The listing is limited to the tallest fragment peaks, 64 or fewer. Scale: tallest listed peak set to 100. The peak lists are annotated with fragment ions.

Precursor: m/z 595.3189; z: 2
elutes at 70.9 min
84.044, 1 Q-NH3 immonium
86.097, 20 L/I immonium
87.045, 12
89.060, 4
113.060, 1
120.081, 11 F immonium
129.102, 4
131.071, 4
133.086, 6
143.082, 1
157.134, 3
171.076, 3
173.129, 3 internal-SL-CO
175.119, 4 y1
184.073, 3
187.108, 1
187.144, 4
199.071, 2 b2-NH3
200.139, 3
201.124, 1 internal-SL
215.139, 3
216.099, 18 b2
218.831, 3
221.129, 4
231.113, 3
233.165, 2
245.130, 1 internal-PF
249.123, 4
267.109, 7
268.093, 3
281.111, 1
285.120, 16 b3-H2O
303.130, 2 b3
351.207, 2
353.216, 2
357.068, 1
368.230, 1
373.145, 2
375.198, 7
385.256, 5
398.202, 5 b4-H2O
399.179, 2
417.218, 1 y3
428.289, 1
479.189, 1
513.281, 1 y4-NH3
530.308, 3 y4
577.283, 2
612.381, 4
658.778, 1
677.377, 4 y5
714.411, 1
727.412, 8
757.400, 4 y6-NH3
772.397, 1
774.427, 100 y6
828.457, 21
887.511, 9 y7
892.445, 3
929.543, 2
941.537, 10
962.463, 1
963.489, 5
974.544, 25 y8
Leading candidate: NTSLPFLQNR (0.99)
Modified residues: none; Calculated mass: 1188.6251 Da; Explained intensity: 58%; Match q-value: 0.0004; Source protein: Cytoplasmic dynein 2 intermediate chain 1 (DYNC2I1, Q8WVS4); Residues: 633-642; Stretches of unproven order: N1-T2, Q8-N9

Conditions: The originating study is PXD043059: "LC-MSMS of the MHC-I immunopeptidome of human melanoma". Sample: Homo sapiens. The sample: extract: MHC class I immunoprecipitated peptides. Digestion protocol: none (no protease). Which instrument? orbitrap.